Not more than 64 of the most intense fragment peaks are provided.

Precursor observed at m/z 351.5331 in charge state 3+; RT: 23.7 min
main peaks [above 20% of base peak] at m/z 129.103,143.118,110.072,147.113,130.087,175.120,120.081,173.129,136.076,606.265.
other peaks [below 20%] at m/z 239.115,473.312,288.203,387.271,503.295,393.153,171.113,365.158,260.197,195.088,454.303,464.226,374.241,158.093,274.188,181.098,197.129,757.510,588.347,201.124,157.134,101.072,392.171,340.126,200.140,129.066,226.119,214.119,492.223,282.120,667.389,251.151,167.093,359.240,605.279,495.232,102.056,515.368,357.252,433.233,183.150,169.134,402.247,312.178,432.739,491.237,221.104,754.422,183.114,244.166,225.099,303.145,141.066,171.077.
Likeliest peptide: AVQSGHVNLK
Probability: 99%
PTMs: none
Formula: C45H77N15O14
Monoisotopic mass: 1051.5774 Da
Precursor mass error: +0.0 ppm
Share of listed intensity explained: 47%
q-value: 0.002
From protein: Transcription initiation factor TFIID subunit 7 (TAF7, Q15545)
Species: Homo sapiens
Identified fragments:
- imm(Q), 101.072
- imm(H), 110.072
- y1-H2O, 129.103
- y1-NH3, 130.087
- a2, 143.118
- y1, 147.113
- b2, 171.113
- y2, 260.197
- internal SGH, 282.120
- y3, 374.241
- y8-H2O++, 432.739
- y8-NH3++, 433.233
- y4, 473.312
- y6, 667.389
- y7, 754.422

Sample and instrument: The protease here was trypsin. Fragmentation used: HCD.